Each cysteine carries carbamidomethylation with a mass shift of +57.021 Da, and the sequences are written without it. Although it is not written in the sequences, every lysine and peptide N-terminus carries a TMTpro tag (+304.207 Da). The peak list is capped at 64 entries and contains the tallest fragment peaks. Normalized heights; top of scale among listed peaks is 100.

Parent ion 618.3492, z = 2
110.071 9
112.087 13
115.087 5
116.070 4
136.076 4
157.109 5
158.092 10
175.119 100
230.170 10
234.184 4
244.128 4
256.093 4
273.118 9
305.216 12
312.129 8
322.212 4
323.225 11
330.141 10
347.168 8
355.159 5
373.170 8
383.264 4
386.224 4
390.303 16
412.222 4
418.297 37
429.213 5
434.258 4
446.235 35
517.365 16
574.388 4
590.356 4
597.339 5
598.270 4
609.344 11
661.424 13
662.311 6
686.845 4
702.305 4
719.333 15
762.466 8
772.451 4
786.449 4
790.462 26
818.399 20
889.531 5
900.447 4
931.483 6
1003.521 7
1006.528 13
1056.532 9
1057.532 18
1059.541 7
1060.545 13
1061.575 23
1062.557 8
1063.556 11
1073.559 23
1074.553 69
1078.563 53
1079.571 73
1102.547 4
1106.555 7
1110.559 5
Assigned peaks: 175.119: y1 +R | 347.168: y3 +GD | 446.235: y4 +V | 662.311: y6 +SE | 719.333: y7 +G | 818.399: y8 +V | 418.297: b1 +L | 517.365: b2 +V | 574.388: b3 +G | 661.424: b4 +S | 790.462: b5 +E | 889.531: b6 +V | 1061.575: b8 +GD | 157.109: y1-H2O | 158.092: y1-NH3 | 273.118: y2-NH3 | 330.141: y3-NH3 | 429.213: y4-NH3 | 702.305: y7-NH3 | 772.451: b5-H2O | 390.303: a1 | 762.466: a5 | 609.344: parent-H2O(2+) | 244.128: internal VGS | 373.170: internal VGSE | 112.087: imm(R-NH3) | 305.216: cleaved tag
Rank 1: LVGSEVGDR
How sure: 99%
Modified residues: only the fixed ones
Elemental formula: C46[13C]7H91N13[15N]2O18
Error: -0.3 ppm
Matched intensity: 50%
Bond coverage: 7 of 8
Protein's organism: Homo sapiens
Observed mass: 1234.684 Da
Residues the ladder does not order: G7-D8

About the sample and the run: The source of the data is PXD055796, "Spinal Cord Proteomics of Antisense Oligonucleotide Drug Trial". The sample was sourced from Homo sapiens. Protease for the digest: trypsin. Which instrument and fragmentation? Orbitrap Astral and HCD.